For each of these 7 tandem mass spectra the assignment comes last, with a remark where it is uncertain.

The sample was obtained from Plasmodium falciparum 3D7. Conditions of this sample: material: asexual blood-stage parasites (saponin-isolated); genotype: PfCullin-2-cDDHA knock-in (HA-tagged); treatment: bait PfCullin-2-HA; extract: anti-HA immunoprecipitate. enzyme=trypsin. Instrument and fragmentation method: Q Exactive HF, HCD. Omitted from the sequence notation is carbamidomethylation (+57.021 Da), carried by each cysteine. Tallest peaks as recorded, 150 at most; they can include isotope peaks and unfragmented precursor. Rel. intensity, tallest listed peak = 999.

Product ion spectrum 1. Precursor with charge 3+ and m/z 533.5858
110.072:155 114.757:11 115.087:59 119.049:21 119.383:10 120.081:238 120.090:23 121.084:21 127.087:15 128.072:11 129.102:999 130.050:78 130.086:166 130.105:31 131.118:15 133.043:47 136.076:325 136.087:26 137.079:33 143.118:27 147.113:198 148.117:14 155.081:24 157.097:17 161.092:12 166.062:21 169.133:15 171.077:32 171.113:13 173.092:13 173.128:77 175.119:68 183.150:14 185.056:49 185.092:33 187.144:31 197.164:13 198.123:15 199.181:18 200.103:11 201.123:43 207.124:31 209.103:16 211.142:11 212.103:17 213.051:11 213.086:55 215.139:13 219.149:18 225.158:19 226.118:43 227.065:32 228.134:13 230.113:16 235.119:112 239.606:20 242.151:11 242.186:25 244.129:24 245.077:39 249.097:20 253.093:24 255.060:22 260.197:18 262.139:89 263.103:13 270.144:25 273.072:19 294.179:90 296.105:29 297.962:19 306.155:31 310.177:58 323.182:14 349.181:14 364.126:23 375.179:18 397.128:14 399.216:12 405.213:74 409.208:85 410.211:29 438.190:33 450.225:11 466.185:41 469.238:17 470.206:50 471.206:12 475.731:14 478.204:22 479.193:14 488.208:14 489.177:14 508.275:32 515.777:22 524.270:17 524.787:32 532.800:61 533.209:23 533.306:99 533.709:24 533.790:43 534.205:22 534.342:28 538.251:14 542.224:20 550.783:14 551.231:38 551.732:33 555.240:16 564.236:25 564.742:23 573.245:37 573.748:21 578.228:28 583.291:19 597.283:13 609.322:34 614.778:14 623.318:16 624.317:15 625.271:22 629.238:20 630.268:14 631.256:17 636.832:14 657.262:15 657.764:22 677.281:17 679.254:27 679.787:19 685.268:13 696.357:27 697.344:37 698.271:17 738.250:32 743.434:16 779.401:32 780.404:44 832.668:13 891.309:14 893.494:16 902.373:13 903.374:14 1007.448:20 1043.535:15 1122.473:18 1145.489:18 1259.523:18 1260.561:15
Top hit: IPQHDFYNICYK as its M+1 isotope
Probability correct: 0.80
Fragment annotation:
110.072 H immonium
120.081 F immonium
121.084 F immonium iso1
129.102 y1-H2O+
130.086 y1-NH3+
130.105 y1-H2O+ iso1
133.043 C(cam) immonium
136.076 Y immonium
137.079 Y immonium iso1
147.113 y1+
148.117 y1+ iso1
183.150 a2+
211.142 b2+
310.177 y2+
470.206 y3+
471.206 y3+ iso1
478.204 PQHD internal
551.231 YNIC internal
583.291 y4+
625.271 PQHDF internal
630.268 y9++
697.344 y5+
1007.448 y7+
1122.473 y8+

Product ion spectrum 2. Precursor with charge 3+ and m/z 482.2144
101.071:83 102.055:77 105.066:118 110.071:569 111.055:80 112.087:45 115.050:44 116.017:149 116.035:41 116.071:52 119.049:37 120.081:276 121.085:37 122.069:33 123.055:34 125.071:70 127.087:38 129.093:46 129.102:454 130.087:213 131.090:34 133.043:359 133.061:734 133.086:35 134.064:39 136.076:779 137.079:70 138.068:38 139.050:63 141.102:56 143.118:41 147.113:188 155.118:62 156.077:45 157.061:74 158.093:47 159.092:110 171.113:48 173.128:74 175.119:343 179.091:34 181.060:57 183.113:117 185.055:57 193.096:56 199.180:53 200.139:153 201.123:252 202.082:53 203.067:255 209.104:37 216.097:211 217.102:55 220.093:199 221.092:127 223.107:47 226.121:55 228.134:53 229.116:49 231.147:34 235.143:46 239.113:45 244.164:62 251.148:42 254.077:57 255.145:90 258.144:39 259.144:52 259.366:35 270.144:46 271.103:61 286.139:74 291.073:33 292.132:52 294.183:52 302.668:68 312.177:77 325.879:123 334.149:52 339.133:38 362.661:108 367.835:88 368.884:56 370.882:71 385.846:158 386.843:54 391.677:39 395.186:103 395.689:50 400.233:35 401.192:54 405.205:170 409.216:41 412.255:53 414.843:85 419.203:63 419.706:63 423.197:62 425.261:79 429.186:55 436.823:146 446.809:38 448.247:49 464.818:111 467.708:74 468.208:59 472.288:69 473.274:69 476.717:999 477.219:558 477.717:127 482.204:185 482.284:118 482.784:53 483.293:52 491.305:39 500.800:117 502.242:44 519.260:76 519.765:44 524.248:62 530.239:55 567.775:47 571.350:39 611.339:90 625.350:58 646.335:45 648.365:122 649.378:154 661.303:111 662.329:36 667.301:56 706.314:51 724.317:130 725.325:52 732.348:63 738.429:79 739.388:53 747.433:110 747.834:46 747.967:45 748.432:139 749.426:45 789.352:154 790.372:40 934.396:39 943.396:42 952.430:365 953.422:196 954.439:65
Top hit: YGAHTHGIDICSN
Probability correct: 0.99
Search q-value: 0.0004
Protein's organism: Plasmodium falciparum
Fragment annotation:
110.071 H immonium
115.050 y1-H2O+
116.035 y1-NH3+
133.043 C(cam) immonium
133.061 y1+
134.064 y1+ iso1
136.076 Y immonium
137.079 Y immonium iso1
193.096 a2+
202.082 y2-H2O+
203.067 y2-NH3+
220.093 y2+
221.092 b2+
286.139 GID internal
292.132 b3+
334.149 b6++
362.661 b7++
401.192 a4+
409.216 THGI internal
419.203 b8++
419.706 b8++ iso1
423.197 HGID internal
429.186 b4+
467.708 b9-H2O++
468.208 b9-H2O++ iso1
476.717 b9++
477.219 b9++ iso1
477.717 b9++ iso2
502.242 a5+
524.248 b10-H2O++
530.239 b5+
667.301 b6+
706.314 b7-H2O+
724.317 b7+
725.325 b7+ iso1
952.430 b9+

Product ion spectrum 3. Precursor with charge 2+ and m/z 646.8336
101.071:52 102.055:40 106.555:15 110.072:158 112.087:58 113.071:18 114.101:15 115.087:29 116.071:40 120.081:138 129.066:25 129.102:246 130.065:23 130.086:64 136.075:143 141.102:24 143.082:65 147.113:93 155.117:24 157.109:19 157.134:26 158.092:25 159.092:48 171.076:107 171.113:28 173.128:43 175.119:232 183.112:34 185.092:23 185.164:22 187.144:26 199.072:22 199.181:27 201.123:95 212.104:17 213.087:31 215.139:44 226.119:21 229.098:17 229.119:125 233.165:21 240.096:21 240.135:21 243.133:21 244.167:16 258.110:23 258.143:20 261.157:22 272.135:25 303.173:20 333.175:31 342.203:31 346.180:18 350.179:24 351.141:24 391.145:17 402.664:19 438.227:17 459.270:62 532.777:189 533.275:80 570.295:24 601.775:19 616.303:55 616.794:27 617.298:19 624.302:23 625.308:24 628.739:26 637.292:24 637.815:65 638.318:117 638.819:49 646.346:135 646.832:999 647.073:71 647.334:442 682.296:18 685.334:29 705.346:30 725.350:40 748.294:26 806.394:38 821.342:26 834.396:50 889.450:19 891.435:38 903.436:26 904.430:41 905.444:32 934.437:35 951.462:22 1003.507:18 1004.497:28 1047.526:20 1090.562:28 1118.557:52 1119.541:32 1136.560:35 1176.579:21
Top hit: VEILNNELGNR + a sodium ion in place of a proton (+21.982 Da) (site open)
Probability correct: 0.90
Protein's organism: Plasmodium falciparum
Fragment annotation:
102.055 E immonium
112.087 R-NH3 immonium
157.109 y1-H2O+
158.092 y1-NH3+
175.119 y1+
201.123 a2+
229.119 b2+
272.135 y2-NH3+
342.203 b3+
346.180 y3+
459.270 y4+
532.777 y9++
533.275 y9++ iso1
638.318 p-NH3++
638.819 p-NH3++ iso1
646.832 p++
647.334 p++ iso1
821.342 y7-NH3+
834.396 b7+
934.437 y8-NH3+
951.462 y8+
1004.497 b9+
1047.526 y9-NH3+
1118.557 b10+

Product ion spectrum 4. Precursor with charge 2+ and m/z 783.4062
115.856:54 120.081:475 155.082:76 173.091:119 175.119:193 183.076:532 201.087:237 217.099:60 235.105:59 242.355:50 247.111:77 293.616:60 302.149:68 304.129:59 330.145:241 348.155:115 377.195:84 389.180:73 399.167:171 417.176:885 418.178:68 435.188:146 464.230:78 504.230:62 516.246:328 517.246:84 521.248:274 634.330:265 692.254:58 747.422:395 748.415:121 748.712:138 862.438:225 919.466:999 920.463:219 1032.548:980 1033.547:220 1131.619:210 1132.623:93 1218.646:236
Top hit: (+42.01)-ASFSVLGDILGSAMR
Probability correct: 0.85
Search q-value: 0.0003
Protein's organism: Bos taurus
Fragment annotation:
120.081 F immonium
173.091 a2+
175.119 y1+
183.076 b2-H2O+
201.087 b2+
330.145 b3-H2O+
348.155 b3+
377.195 y3+
417.176 b4-H2O+
418.178 b4-H2O+ iso1
435.188 b4+
464.230 y4+
504.230 y5-NH3+
516.246 b5-H2O+
517.246 b5-H2O+ iso1
521.248 y5+
634.330 y6+
747.422 y7+
862.438 y8+
919.466 y9+
920.463 y9+ iso1
1032.548 y10+
1033.547 y10+ iso1
1131.619 y11+
1132.623 y11+ iso1
1218.646 y12+

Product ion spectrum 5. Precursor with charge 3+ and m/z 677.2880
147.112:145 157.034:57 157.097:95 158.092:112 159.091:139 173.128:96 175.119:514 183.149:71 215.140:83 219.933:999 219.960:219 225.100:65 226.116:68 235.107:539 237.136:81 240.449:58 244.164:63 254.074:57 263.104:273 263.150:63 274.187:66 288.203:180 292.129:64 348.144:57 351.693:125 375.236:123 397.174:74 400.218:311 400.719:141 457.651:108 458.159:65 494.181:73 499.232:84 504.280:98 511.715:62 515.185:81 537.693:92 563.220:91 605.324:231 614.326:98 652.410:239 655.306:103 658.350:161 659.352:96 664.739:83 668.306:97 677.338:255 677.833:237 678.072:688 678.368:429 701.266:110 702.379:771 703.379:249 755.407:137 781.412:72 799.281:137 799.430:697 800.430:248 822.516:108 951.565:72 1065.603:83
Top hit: DFVHFDDTSEPPTETVR + a calcium ion in place of two protons (+37.947 Da) (site open)
Probability correct: 0.90
Protein's organism: Bos taurus
Fragment annotation:
158.092 y1-NH3+
175.119 y1+
235.107 a2+
237.136 VH internal
263.104 b2+
274.187 y2+
351.693 y6++
375.236 y3+
400.218 y7++
400.719 y7++ iso1
457.651 b7++
499.232 b4+
504.280 y4+
605.324 y5+
664.739 b11++
702.379 y6+
703.379 y6+ iso1
781.412 y7-H2O+
799.281 b6+
799.430 y7+
800.430 y7+ iso1

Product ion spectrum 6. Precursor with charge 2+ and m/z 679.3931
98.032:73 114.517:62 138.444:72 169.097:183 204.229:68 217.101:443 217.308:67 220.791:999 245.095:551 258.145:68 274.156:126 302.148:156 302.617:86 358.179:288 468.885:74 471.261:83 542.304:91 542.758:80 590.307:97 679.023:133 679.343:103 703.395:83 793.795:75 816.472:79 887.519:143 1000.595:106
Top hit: (+26.02)-SMLLAILTAAAEK
Probability correct: 0.80
Fragment annotation:
217.101 a2+
245.095 b2+
258.145 y2-H2O+
358.179 b3+
471.261 b4+
542.304 b5+
590.307 y6+
703.395 y7+
816.472 y8+
887.519 y9+
1000.595 y10+

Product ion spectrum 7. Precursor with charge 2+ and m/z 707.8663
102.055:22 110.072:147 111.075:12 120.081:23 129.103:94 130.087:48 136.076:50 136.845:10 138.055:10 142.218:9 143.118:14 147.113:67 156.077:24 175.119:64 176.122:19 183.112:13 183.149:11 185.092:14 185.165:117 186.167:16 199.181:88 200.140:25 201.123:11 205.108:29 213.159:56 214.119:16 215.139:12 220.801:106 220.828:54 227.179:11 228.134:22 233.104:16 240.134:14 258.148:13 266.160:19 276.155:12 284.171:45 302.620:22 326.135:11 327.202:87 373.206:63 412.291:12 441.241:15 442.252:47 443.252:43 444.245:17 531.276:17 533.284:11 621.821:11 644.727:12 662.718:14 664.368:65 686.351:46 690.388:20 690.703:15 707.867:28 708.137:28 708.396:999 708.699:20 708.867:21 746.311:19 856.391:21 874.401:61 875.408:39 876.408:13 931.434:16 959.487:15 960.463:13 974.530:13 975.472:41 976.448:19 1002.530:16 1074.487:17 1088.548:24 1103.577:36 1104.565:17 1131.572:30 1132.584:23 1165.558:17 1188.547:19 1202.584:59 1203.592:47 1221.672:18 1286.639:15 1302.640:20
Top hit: IVNITPVNEEHK with a sodium ion in place of a proton (+21.982 Da); the site is not settled
Probability correct: 0.90
Protein's organism: Plasmodium falciparum
Fragment annotation:
102.055 E immonium
110.072 H immonium
111.075 H immonium iso1
129.103 y1-H2O+
130.087 y1-NH3+
147.113 y1+
185.165 a2+
186.167 a2+ iso1
213.159 b2+
266.160 y2-H2O+
284.171 y2+
327.202 b3+
707.867 p++
856.391 y7-H2O+
874.401 y7+
875.408 y7+ iso1
876.408 y7+ iso2
974.530 a9+
1002.530 b9+
1088.548 y9+
1103.577 a10+
1131.572 b10+
1132.584 b10+ iso1
1202.584 y10+
1203.592 y10+ iso1